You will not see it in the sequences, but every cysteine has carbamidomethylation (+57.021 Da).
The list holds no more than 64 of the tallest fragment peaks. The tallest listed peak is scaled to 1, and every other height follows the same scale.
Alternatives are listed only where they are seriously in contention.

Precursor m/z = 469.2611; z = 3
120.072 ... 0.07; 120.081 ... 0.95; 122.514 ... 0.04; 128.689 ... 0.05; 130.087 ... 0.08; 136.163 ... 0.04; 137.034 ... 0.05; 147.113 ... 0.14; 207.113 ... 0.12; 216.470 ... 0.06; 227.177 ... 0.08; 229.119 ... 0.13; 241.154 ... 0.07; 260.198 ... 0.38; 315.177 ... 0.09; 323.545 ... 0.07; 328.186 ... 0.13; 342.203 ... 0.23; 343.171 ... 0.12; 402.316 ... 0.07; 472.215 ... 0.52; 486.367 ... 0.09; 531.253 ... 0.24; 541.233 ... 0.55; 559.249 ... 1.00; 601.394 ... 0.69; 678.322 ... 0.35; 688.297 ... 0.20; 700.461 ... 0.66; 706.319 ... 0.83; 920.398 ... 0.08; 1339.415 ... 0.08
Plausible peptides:
* RDAESFVDLIIK [very strong]
Molecular formula: C63H104N16O20 | Monoisotopic mass: 1404.7613 Da | Precursor error: +0.1 ppm | Matched intensity: 90% | Bond coverage: 8 of 11 | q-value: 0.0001 | Protein's organism: Trichoplusia ni
Interpreted peaks: 147.113 y1+ | 260.198 y2+ | 486.367 y4+ | 601.394 y5+ | 700.461 y6+ | 343.171 b3+ | 472.215 b4+ | 559.249 b5+ | 706.319 b6+ | 130.087 y1-NH3+ | 541.233 b5-H2O+ | 688.297 b6-H2O+ | 315.177 a3+ | 531.253 a5+ | 678.322 a6+ | 227.177 int LI | 229.119 int DL | 328.186 int VDL | 342.203 int DLI | 120.081 Imm-F

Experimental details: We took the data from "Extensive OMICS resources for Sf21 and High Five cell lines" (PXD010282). The study's record names Spodoptera frugiperda and Trichoplusia ni. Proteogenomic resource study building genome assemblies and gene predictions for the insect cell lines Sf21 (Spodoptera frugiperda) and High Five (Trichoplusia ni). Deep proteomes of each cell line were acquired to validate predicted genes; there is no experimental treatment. Experimental condition: strain: High Five; material: cells; extract: tryptic peptides, high pH reversed-phase prefractionated; method: MaxQuant Andromeda peak list, HCD FTMS. Cleavage enzyme: trypsin. Peaks come from MaxQuant's processed lists, in which most multiply charged fragments are given as 1+.